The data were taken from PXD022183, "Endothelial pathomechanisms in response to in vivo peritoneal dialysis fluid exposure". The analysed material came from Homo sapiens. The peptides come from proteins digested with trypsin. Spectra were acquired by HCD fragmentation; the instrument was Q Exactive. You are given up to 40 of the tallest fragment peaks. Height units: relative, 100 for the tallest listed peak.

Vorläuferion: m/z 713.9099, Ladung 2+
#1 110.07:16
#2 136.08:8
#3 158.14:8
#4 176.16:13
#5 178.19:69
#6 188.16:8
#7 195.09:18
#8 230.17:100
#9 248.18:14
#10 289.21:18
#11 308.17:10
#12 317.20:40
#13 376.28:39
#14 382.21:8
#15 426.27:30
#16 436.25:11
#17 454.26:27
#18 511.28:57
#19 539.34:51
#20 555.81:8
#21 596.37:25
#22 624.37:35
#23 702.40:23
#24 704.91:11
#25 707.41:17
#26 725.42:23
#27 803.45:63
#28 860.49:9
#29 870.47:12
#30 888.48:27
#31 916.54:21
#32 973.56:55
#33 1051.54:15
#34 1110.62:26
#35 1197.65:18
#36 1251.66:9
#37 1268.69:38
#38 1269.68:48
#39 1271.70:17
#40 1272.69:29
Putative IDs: {"(tmt)-SHGITYYK(tmt)": "very high, 99%"}
Intensity explained: 74%; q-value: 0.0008; Observed mass: 1425.805 Da; Peptide ends: one end was not made by the enzyme; Stretches of unproven order: none
Marked peaks:
H immonium	110.07
Y immonium	136.08
int HG	195.09
cleaved tag	230.17
a1+	289.21
int HGI	308.17
b1+	317.20
y1+	376.28
a2+	426.27
b2-H2O+	436.25
b2+	454.26
b3+	511.28
y2+	539.34
y7++	555.81
a4+	596.37
b4+	624.37
y3+	702.40
parent-H2O++	704.91
b5-H2O+	707.41
b5+	725.42
y4+	803.45
a6+	860.49
b6-H2O+	870.47
b6+	888.48
y5+	916.54
y6+	973.56
b7+	1051.54
y7+	1110.62